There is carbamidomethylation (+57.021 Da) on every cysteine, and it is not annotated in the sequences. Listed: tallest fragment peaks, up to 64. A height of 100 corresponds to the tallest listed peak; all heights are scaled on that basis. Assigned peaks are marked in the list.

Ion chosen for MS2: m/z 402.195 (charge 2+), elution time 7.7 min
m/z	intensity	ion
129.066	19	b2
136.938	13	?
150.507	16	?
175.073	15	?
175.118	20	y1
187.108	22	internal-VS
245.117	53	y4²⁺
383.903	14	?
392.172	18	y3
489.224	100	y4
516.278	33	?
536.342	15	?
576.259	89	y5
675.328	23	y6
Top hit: GAVSPGCR (confidence 99%)
Formula: C31H54N12O11S; Bonds covered: 5 of 7; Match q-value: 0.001; From protein: Maltase-glucoamylase (MGAM, O43451); Taxon: Homo sapiens; Termini: one end was not made by the enzyme; Stretches of unproven order: G1-A2, G6-C7

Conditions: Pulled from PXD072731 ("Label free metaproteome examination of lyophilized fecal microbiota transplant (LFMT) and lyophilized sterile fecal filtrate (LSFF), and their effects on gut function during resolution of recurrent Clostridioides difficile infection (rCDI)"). The sample was taken from Homo sapiens. Products resuspended in water, centrifuged into soluble and insoluble fractions; SDS boiling, bead-beating, FASP trypsin/LysC digestion, C18 cleanup; label-free DDA on Vanquish Neo nanoLC with EASY-Spray C18 column and Orbitrap Exploris 480. Digestion: trypsin. Measured on Orbitrap Exploris 480 (HCD).